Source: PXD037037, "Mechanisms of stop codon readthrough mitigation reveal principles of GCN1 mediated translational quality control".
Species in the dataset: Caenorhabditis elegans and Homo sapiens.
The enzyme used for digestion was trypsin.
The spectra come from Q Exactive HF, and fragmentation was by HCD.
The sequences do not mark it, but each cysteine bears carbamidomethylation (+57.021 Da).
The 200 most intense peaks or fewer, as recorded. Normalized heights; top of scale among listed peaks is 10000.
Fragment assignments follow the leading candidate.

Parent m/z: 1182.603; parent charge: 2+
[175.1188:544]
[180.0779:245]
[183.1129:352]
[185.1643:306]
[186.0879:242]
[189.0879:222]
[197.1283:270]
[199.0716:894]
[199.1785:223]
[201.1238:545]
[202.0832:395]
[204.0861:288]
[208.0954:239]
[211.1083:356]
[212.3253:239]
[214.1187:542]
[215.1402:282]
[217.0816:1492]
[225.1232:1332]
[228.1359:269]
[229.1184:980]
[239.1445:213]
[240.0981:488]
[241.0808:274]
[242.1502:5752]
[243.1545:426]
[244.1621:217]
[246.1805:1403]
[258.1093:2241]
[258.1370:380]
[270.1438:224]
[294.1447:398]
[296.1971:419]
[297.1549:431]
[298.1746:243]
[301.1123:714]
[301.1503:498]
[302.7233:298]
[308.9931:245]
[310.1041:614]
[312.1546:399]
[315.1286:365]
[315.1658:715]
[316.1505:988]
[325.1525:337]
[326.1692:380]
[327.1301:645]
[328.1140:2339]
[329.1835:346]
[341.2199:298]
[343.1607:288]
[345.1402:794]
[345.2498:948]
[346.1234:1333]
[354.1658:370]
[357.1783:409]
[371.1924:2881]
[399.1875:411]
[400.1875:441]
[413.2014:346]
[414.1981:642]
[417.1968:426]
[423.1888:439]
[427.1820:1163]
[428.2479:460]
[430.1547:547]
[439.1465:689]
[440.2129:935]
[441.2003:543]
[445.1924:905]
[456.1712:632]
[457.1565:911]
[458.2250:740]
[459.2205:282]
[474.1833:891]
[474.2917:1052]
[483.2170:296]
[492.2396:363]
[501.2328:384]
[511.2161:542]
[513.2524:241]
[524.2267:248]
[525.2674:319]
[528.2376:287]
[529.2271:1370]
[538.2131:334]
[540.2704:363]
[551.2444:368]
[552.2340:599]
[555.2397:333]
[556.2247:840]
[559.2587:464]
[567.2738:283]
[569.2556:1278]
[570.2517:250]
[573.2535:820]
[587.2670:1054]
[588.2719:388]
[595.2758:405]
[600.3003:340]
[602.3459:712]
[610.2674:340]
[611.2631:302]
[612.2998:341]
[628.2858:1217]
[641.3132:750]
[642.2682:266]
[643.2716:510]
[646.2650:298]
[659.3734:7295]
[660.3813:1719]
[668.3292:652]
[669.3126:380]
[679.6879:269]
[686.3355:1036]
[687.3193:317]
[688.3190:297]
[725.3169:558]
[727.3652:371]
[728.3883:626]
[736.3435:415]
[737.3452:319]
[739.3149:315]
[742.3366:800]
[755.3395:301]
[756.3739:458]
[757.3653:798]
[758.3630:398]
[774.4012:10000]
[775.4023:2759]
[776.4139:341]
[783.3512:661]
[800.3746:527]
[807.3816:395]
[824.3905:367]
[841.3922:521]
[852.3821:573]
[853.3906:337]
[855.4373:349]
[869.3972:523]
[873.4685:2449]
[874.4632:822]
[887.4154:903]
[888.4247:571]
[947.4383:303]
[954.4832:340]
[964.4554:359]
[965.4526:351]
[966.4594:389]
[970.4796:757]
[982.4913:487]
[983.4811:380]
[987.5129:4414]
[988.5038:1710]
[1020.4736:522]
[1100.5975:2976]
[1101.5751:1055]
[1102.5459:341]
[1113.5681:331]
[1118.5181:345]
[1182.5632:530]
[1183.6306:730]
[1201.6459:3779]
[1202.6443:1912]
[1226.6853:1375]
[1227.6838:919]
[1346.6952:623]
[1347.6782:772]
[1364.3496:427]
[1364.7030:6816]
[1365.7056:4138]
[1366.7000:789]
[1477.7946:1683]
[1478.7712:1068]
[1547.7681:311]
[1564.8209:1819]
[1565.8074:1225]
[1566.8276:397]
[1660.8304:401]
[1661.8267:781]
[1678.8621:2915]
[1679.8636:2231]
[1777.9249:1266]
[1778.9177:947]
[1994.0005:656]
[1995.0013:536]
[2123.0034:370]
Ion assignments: {"246.1805": "y2+", "345.2498": "y3+", "474.2917": "y4+", "602.3459": "y5+", "659.3734": "y6+", "774.4012": "y7+", "873.4685": "y8+", "987.5129": "y9+", "1100.5975": "y10+", "1201.6459": "y11+", "1364.7030": "y12+", "1477.7946": "y13+", "1564.8209": "y14+", "1678.8621": "y15+", "1777.9249": "y16+", "1994.0005": "y18+", "242.1502": "b2+", "371.1924": "b3+", "458.2250": "b4+", "587.2670": "b5+", "686.3355": "b6+", "800.3746": "b7+", "887.4154": "b8+", "757.3653": "y7-NH3+", "970.4796": "y9-NH3+", "1346.6952": "y12-H2O+", "1347.6782": "y12-NH3+", "1661.8267": "y15-NH3+", "988.5038": "y18-H2O++", "225.1232": "b2-NH3+", "354.1658": "b3-NH3+", "440.2129": "b4-H2O+", "441.2003": "b4-NH3+", "569.2556": "b5-H2O+", "668.3292": "b6-H2O+", "669.3126": "b6-NH3+", "783.3512": "b7-NH3+", "869.3972": "b8-H2O+", "982.4913": "b9-H2O+", "183.1129": "internal SI-H2O", "186.0879": "internal GQ", "189.0879": "internal ES-CO", "197.1283": "internal TL-H2O", "199.0716": "internal ES-H2O", "201.1238": "internal SI", "202.0832": "internal NS", "211.1083": "internal EV-H2O", "214.1187": "internal VN", "215.1402": "internal TL", "217.0816": "internal ES", "228.1359": "internal LN", "229.1184": "internal EV", "240.0981": "internal QE-H2O", "258.1093": "internal QE", "297.1549": "internal NSI-H2O", "301.1123": "internal N(+0.98)GQ", "301.1503": "internal VNS", "315.1286": "internal GQE", "315.1658": "internal NSI", "316.1505": "internal SEV", "325.1525": "internal EVN-H2O", "327.1301": "internal QES-H2O", "328.1140": "internal ESE-H2O", "329.1835": "internal TLN", "343.1607": "internal EVN", "345.1402": "internal QES", "346.1234": "internal ESE", "357.1783": "internal QEV", "414.1981": "internal GQEV", "428.2479": "internal TLNV", "430.1547": "internal N(+0.98)GQE", "445.1924": "internal ESEV", "474.1833": "internal QESE", "243.1545": "b2+ iso1", "588.2719": "b5+ iso1", "660.3813": "y6+ iso1", "758.3630": "y7-NH3+ iso1", "775.4023": "y7+ iso1", "888.4247": "b8+ iso1", "1202.6443": "y11+ iso1", "1365.7056": "y12+ iso1", "1366.7000": "y12+ iso2", "1679.8636": "y15+ iso1", "1778.9177": "y16+ iso1", "1995.0013": "y18+ iso1"}
Match: LQESEVNSIYTLNVN(+0.98)GQEVVK, probability 0.99
PTMs: deamidation on N15
Formula: C102H166N26O38
Calculated mass: 2363.1856 Da
Backbone bonds with an ion: 18 of 20
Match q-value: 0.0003
Organism: Caenorhabditis elegans